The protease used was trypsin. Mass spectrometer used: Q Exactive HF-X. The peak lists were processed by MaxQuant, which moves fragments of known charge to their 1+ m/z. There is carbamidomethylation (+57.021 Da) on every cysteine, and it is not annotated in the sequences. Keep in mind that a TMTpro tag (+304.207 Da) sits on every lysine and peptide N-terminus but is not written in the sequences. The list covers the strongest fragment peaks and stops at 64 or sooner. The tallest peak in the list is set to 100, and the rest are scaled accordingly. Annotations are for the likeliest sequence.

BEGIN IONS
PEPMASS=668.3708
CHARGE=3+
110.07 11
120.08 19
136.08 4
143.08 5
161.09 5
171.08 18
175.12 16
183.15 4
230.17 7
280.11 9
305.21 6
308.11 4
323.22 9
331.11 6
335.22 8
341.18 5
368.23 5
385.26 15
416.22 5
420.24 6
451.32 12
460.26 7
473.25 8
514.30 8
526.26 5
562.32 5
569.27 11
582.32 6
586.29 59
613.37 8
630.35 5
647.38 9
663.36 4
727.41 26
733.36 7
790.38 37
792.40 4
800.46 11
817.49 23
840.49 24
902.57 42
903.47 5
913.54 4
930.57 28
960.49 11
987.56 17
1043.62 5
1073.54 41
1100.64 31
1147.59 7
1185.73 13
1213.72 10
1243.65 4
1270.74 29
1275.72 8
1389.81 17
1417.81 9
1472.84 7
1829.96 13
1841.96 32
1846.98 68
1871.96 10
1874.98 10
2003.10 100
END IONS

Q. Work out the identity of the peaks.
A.
ion	m/z
y1 +R	175.12
y4 +PSG	416.22
y5 +G	473.25
y6 +P(ox)	586.29
y7 +F	733.36
y8 +G	790.38
y9 +I	903.47
y10 +G	960.49
y11 +P(ox)	1073.54
y13 +GL	1243.65
b3 +RGE	647.38
b5 +IG	817.49
b6 +L	930.57
b7 +P(ox)	1043.62
b8 +G	1100.64
b9 +I	1213.72
b10 +G	1270.74
b11 +F	1417.81
y6-17	569.27
b3-17	630.35
b5-17	800.46
b6-17	913.54
a6	902.57
a9	1185.73
a11	1389.81
precursor	2003.10
internal P(ox)G-28	143.08
internal P(ox)G	171.08
internal GLP(ox)G	341.18
imm(F)	120.08
intact tag	305.21

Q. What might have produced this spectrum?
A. RGEIGLP(ox)GIGFP(ox)GPSGR - good, 90%